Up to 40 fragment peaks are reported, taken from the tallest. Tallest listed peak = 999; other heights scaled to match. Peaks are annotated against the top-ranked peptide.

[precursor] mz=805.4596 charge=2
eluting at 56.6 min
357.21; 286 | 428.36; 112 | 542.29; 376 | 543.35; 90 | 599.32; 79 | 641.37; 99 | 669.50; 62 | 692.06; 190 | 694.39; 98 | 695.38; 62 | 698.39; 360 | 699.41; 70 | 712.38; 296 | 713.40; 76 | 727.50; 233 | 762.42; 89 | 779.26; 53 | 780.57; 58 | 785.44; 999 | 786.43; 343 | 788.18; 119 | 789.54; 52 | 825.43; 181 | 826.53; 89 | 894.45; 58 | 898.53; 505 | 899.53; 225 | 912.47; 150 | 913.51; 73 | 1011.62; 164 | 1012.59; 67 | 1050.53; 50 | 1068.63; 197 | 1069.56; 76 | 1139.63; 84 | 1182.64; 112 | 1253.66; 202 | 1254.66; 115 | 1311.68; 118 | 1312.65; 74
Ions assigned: 357.21 is y3 | 428.36 is y4 | 542.29 is y5 | 641.37 is y6 | 698.39 is y7 | 785.44 is y8 | 898.53 is y9 | 1011.62 is y10 | 1139.63 is y11 | 1254.66 is y12 | 1311.68 is y13 | 692.06 is y14++ | 727.50 is y15++ | 599.32 is b7 | 712.38 is b8 | 825.43 is b9 | 912.47 is b10 | 1068.63 is b12 | 1182.64 is b13 | 1253.66 is b14 | 694.39 is b8-H2O | 894.45 is b10-H2O | 1050.53 is b12-H2O | 543.35 is y5 isotope | 699.41 is y7 isotope | 713.40 is b8 isotope | 786.43 is y8 isotope | 826.53 is b9 isotope | 899.53 is y9 isotope | 913.51 is b10 isotope | 1012.59 is y10 isotope | 1069.56 is b12 isotope | 1312.65 is y13 isotope
Likeliest peptide: GVAAGDQLISGVNAPIK
Certainty: 99%
Modifications: none | Molecular formula: C70H120N20O23 | Monoisotopic mass: 1608.8835 Da | Intensity explained: 93% | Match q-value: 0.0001 | Measured neutral mass: 1608.905 Da | Residues whose order the peaks leave open: G1-V2, P15-K17

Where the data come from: Sample details: organism: Azotobacter chroococcum; strain: NCIMB 8003; material: cells. Proteolysis was carried out with trypsin. MS/MS on Orbitrap Fusion, fragmentation by CID. The fragment scans are low resolution (about ±0.5 m/z).